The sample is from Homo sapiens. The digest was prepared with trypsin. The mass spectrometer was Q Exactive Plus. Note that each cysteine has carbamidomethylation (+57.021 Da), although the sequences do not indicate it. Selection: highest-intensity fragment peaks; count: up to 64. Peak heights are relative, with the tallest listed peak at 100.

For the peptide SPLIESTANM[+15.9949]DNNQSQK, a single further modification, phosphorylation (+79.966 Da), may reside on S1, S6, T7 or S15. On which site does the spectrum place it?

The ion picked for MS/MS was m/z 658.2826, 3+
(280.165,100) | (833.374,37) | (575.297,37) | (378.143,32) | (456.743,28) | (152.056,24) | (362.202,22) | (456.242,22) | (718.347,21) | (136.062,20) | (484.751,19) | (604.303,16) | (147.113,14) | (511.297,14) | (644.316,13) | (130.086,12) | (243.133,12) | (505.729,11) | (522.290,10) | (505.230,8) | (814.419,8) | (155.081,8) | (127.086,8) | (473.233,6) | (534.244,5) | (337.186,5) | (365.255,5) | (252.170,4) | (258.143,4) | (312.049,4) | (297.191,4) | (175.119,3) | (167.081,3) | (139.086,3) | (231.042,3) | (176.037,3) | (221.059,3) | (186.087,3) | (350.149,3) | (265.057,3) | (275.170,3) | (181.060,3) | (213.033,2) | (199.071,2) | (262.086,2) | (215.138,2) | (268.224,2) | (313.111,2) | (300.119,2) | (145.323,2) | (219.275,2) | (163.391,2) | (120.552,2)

The site turns out to be S1: S[+79.9663]PLIESTANM[+15.9949]DNNQSQK. A modification at S1 accounts for b_2+ at 265.057 and b_3+ at 378.143, whereas one at S6 does not. ion(s): b_2+ at 265.057 and b_3+ at 378.143 | fits: S1 | does not fit: T7. Localization to S1 is in line with y_3+ at 362.202, b_3+ at 378.143 and y_7+ at 833.374; localization to S15 is not.

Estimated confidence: confident, 99%
Fragment ions: [(280.165, "b_3-H3PO4+"), (833.374, "y_7+"), (378.143, "b_3+"), (362.202, "y_3+"), (718.347, "y_6+"), (604.303, "y_5+"), (147.113, "y_1+"), (130.086, "y_1-NH3+"), (243.133, "int(IE)"), (522.290, "b_5-H3PO4+"), (473.233, "y_4-NH3+"), (258.143, "y_2-NH3+"), (167.081, "b_2-H3PO4+"), (186.087, "int(AN)"), (350.149, "a_3+"), (265.057, "b_2+"), (275.170, "y_2+"), (262.086, "int(NM[+15.9949])"), (215.138, "int(IE-CO)")]